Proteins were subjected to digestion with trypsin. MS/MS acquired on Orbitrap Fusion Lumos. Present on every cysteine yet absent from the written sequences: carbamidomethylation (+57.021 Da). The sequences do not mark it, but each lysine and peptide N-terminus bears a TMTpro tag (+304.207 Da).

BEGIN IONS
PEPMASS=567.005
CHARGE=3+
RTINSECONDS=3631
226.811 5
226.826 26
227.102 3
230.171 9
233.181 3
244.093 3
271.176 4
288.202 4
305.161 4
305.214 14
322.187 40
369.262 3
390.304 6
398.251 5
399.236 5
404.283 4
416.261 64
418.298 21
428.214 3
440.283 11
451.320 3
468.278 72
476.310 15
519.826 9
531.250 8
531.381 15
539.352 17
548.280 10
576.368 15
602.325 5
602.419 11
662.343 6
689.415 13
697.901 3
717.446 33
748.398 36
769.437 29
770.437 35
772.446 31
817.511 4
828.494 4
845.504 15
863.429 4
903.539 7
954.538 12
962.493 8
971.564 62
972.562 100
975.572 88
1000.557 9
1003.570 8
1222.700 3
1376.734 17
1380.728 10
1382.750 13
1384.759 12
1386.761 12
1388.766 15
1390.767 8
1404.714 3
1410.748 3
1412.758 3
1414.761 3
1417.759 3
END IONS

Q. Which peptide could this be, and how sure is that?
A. KVDSLPEFR
Probability correct: 99%
Next best: n/a

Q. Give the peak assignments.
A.
| m/z | ion |
|---|---|
| 305.161 | y2-17 |
| 305.214 | intact tag |
| 322.187 | y2 |
| 369.262 | b1^2 |
| 476.310 | b3^2 |
| 519.826 | b4^2 |
| 548.280 | y4 |
| 576.368 | b5^2 |
| 689.415 | b7^2 |
| 748.398 | y6 |
| 863.429 | y7 |
| 962.493 | y8 |

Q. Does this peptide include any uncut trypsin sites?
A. Yes, 1; the enzyme did not cut after K1.

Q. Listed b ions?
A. b1, b3, b4, b5 and b7.